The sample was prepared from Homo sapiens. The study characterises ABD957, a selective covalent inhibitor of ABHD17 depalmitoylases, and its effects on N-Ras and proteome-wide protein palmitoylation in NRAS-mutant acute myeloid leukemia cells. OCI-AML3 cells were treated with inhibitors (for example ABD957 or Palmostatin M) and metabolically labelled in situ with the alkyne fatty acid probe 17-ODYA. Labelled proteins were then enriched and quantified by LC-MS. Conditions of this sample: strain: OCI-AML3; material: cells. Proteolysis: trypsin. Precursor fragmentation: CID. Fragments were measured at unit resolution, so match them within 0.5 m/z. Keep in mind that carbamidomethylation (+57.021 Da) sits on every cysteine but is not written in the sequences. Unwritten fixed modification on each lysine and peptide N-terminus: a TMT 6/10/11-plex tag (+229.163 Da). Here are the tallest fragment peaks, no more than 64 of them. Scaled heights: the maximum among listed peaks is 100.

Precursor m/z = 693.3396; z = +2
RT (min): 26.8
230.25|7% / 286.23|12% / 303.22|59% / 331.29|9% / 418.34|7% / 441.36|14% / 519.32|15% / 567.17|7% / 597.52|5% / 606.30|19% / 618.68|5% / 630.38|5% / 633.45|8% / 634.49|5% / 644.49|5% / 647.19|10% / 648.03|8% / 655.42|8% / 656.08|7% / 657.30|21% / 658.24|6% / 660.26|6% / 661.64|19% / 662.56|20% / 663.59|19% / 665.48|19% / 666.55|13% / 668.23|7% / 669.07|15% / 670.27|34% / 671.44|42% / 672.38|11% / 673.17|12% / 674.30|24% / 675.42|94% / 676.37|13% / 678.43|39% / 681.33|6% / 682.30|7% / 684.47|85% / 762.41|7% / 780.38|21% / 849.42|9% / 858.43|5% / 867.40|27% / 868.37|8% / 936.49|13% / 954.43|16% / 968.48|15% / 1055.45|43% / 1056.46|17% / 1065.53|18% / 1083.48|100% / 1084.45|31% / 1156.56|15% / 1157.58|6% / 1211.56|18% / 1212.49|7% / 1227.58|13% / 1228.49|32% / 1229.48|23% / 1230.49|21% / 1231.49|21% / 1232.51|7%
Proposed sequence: TSTSSSSSEQR (confidence 0.99)
Mods: only the fixed ones
Theoretical neutral mass: 1384.6633 Da
Precursor error: +1.0 ppm
Bonds covered: 5 of 10
Taxon: Homo sapiens
Explained peaks: 286.23 y2-NH3, 303.22 a1 or y2, 331.29 b1, 418.34 b2, 519.32 b3 or y4, 606.30 y5 or b4, 675.42 b5-H2O, 676.37 b5-H2O isotope, 684.47 p-H2O++, 780.38 y7 or b6, 849.42 b7-H2O, 867.40 y8 or b7, 936.49 b8-H2O, 954.43 b8, 968.48 y9, 1055.45 y10, 1056.46 y10 isotope, 1065.53 b9-H2O, 1083.48 b9, 1084.45 b9 isotope, 1211.56 b10, 1212.49 b10 isotope